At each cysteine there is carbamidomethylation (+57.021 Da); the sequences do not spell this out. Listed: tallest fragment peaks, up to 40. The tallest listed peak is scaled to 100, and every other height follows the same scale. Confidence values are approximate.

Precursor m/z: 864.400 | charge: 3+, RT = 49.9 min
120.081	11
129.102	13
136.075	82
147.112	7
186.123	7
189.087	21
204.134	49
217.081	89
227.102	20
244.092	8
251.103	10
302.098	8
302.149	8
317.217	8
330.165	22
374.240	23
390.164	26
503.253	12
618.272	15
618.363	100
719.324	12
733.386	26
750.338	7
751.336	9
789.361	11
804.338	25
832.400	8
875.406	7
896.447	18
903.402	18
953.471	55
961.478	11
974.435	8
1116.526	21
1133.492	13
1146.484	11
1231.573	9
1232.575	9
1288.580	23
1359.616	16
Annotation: 147.112 is y1; 204.134 is y2; 317.217 is y3; 374.240 is y4; 618.363 is y6; 733.386 is y7; 896.447 is y8; 953.471 is y9; 1116.526 is y10; 1288.580 is y12; 1359.616 is y13; 217.081 is b2; 330.165 is b3; 719.324 is b6; 832.400 is b7; 1133.492 is b10; 1232.575 is b11; 129.102 is y1-H2O; 186.123 is y2-H2O; 189.087 is a2; 227.102 is internal PE; 244.092 is internal AGD; 302.098 is internal N(deam)GE; 302.149 is internal PFG; 390.164 is internal PEY; 618.272 is internal PEYLN(deam); 120.081 is imm. F; 136.075 is imm. Y
Candidates, best first:
1) SEIPEYLN(deam)GEVAGDYGYDPFGLGK (probable, 95%)
Theoretical neutral mass: 2590.1751 Da; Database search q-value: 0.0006; Order not shown by the fragments: S1-E2, P4-Y6, N8-E10, G13-D14, P19-F20

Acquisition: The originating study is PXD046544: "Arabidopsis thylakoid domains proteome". The biological source of the sample is Arabidopsis thaliana. Protease: trypsin. MS/MS on Q Exactive, fragmentation by HCD.